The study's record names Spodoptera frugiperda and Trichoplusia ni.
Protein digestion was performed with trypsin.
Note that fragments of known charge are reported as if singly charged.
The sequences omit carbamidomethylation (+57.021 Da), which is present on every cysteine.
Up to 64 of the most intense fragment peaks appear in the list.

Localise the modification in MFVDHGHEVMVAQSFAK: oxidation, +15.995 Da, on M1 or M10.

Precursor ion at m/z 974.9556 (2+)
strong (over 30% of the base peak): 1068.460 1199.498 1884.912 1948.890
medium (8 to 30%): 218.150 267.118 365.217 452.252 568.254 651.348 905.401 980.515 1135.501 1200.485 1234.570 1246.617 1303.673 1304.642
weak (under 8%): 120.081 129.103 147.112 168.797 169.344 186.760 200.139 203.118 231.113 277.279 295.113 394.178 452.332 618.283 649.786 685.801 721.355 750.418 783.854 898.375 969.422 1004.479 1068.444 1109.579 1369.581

y(9) at 980.515, b(9) at 1068.460 and y(11) at 1246.617 can be matched with the modification on M1, but not with it on M10. The site of modification is M1; the peptide is M(ox)FVDHGHEVMVAQSFAK.

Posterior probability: 99%
Fragment matches: 1199.498: b(10); 1068.460: b(9); 452.252: y(4); 218.150: y(2); 651.348: y(6); 1234.570: b(11)-CH4SO; 1246.617: y(11); 980.515: y(9); 267.118: a(2); 365.217: y(3); 1135.501: b(10)-CH4SO; 1369.581: b(12); 1109.579: y(10); 295.113: b(2); 649.786: b(11)^2; 750.418: y(7); 783.854: b(14)-H2O^2; 120.081: immonium F; 394.178: b(3); 129.103: y(1)-H2O; 147.112: y(1); 231.113: b(2)-CH4SO; 200.139: y(2)-H2O